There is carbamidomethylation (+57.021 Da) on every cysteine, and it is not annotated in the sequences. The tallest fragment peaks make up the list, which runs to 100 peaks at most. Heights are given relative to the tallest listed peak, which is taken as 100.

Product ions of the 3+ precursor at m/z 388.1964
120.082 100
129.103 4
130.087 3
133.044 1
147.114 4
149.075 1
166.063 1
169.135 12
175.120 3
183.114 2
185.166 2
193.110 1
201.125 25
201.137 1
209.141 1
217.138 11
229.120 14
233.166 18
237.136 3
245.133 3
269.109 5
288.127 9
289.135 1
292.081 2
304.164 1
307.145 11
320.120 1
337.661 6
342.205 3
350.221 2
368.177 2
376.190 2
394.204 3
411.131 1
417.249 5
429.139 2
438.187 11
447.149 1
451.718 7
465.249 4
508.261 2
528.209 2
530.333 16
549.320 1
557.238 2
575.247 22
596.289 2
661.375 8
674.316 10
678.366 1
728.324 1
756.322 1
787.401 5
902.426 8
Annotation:
- 120.082: Imm-F
- 129.103: y1-H2O
- 130.087: y1-NH3
- 133.044: Imm-C(cam)
- 147.114: y1
- 201.125: internal-ID-CO
- 209.141: internal-VH-CO
- 229.120: internal-ID
- 233.166: a2
- 237.136: internal-VH
- 269.109: internal-HM
- 288.127: y4(2+)
- 289.135: y2-H2O
- 292.081: internal-MC
- 307.145: y2
- 337.661: y5(2+)
- 342.205: internal-IDL
- 350.221: internal-LVH
- 368.177: internal-VHM
- 376.190: b3
- 394.204: y6(2+)
- 429.139: internal-HMC
- 438.187: y3
- 451.718: y7(2+)
- 465.249: internal-DLVH
- 508.261: y8(2+)
- 528.209: internal-VHMC
- 557.238: y4-H2O
- 575.247: y4
- 674.316: y5
- 787.401: y6
- 902.426: y7
Peptide: FIDLVHMCK (confidence 99%)
PTMs: only the fixed ones
Chemical formula: C52H83N13O13S2
Calculated mass: 1161.5675 Da
Bonds covered: 8 of 8
Source protein: non-specific protein-tyrosine kinase (LOC113495033, A0A7E5VM51)
Protein positions: 1096-1104
Neutral mass: 1161.567 Da

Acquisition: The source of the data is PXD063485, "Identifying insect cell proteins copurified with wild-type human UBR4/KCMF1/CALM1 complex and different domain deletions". The sample was obtained from Trichoplusia ni. Conditions of this sample: strain: High Five cells; material: purified recombinant human UBR4/KCMF1/CALM1 complex with copurified insect proteins; extract: HisTrap affinity and size-exclusion purification. Digestion was done with trypsin. Mass spectrometer: Orbitrap Exploris 480. Fragmentation method: HCD.